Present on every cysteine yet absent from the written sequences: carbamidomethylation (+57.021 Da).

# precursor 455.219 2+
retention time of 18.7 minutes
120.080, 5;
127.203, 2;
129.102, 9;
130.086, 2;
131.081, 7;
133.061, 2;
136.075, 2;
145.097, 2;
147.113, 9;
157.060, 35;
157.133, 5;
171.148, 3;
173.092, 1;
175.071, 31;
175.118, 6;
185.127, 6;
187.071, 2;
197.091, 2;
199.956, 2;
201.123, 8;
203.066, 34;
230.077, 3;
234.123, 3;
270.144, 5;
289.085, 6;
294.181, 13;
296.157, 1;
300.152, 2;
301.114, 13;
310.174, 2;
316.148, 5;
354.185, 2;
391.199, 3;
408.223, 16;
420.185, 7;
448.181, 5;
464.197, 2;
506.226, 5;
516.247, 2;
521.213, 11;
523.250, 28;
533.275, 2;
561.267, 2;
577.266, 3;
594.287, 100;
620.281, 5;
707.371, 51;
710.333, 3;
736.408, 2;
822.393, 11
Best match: SDIADNFK
Est. probability: 99%
Could also be: nothing close
Mods: none
Molecular formula: C39H60N10O15
Calculated mass: 908.4240 Da
Matched intensity: 74%
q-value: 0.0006
Source protein: Ankyrin-3 (Ank3, A0A2B4SBY2)
Taxon: Stylophora pistillata
Observed mass: 908.423 Da
Residues whose order the peaks leave open: none
What each peak is: 120.080 imm F; 129.102 y1-H2O; 130.086 y1-NH3; 147.113 y1; 157.133 int. IA-CO; 175.071 a2; 185.127 int. IA; 187.071 int. AD; 203.066 b2; 230.077 int. DN; 294.181 y2; 300.152 int. DIA; 301.114 int. ADN; 316.148 b3; 354.185 y6++; 391.199 y3-NH3; 408.223 y3; 448.181 int. ADNF; 506.226 y4-NH3; 523.250 y4; 577.266 y5-NH3; 594.287 y5; 707.371 y6; 822.393 y7

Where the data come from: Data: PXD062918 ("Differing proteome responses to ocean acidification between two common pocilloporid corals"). The sample comes from Stylophora pistillata. Recorded for this sample: material: whole body tissue; treatment: seawater pCO2 ~480 ppm (control); time: 62 days; medium: seawater at 28 C; method: Q Exactive HF, label-free. Proteins were proteolysed with trypsin. For these spectra the fragmentation method was HCD.